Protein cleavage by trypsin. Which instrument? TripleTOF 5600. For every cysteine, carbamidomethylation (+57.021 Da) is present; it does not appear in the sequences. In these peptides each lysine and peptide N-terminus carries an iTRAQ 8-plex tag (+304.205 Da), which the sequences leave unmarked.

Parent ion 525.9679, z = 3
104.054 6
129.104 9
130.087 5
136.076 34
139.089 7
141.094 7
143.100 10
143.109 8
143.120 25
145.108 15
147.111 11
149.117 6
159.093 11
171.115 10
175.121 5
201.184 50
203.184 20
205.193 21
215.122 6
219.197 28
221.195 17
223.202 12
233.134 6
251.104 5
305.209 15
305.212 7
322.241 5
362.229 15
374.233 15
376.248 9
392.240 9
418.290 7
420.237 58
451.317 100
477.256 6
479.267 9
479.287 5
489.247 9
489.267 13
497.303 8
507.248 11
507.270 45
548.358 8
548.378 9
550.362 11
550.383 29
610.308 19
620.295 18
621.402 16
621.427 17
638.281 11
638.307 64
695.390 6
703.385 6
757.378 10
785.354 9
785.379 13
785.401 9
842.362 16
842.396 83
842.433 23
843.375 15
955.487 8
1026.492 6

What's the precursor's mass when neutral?
Neutral mass: 1574.882 Da; formula: (m/z − 1.00728) × 3.

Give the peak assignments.
y1 = 451.317 | y2 = 550.383 | y3 = 621.427 | b1 = 420.237 | b2 = 507.270 | b3 = 638.307 | b4 = 785.379 | b5 = 842.396 | b6 = 955.487 | b2-H2O = 489.267 | b3-H2O = 620.295 | a1 = 392.240 | a2 = 479.267 | a3 = 610.308 | imm(M) = 104.054 | whole tag = 305.212

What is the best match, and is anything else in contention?
DSMFGIAVK
ID confidence: confident, 99%
Other candidates: -

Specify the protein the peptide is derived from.
Integrin subunit alpha 6 (ITGA6, A0ABI7ZUC6), residues 413 to 421.

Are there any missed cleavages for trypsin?
The peptide contains none.

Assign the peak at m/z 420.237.
m/z 420.237 is labelled b1, which refers to the first residue (D), charge 1+.